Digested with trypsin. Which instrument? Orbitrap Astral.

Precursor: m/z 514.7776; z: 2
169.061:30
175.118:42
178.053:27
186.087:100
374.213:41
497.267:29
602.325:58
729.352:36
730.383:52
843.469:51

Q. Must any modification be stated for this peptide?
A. None.

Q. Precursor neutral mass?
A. 1027.541 Da. Working: subtract the proton mass 1.00728 from the m/z, then multiply by 2.

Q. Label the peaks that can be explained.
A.
m/z 169.061: b2-NH3
m/z 175.118: y1
m/z 186.087: b2
m/z 374.213: y3
m/z 602.325: y5
m/z 730.383: y6
m/z 843.469: y7

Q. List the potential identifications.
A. GQLQEVAQR (confidence 0.99)

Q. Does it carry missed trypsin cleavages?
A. Zero.

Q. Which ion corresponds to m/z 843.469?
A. Identity of m/z 843.469: y7 - the last 7 residues (LQEVAQR), charge 1+.